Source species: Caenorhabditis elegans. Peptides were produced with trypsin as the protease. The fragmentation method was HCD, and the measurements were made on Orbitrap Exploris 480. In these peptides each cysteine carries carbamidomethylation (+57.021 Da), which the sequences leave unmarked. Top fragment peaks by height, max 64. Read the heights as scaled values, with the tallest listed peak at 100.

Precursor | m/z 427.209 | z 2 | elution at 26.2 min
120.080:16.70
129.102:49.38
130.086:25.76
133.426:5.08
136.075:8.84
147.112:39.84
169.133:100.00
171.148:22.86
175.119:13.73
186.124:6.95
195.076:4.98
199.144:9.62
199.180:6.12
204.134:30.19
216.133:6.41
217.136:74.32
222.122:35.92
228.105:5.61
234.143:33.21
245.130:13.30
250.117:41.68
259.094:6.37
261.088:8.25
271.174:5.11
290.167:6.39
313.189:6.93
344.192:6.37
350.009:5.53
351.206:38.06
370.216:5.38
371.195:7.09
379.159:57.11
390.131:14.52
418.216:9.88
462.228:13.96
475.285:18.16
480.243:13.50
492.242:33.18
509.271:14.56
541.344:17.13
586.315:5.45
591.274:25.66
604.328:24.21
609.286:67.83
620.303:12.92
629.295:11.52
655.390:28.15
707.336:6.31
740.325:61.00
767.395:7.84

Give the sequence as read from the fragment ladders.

The 2+ precursor at m/z 427.209 corresponds to a neutral mass of 852.403 Da.

y series read C-terminus first; origin at water plus a proton (19.018):
y1 147.112: +128.094 = K
y2 204.134: +57.022 = G
y3 351.206: +147.072 = F
y4 480.243: +129.037 = E
y5 609.286: +129.043 = E
y6 740.325: +131.039 = M
From the last y ion up to MH+: 113.09 = L/I

Answer: the peptide is LMEEFGK, with calculated mass 852.405 Da. Note that the steps do not separate L from I.

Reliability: firm
Peak assignments: 120.08 (imm F); 129.10 (y1-H2O); 130.09 (y1-NH3); 147.11 (y1); 186.12 (y2-H2O); 204.13 (y2); 217.14 (a2); 245.13 (b2); 351.21 (y3); 390.13 (internal MEE); 462.23 (y4-H2O); 480.24 (y4); 591.27 (y5-H2O); 609.29 (y5); 740.33 (y6)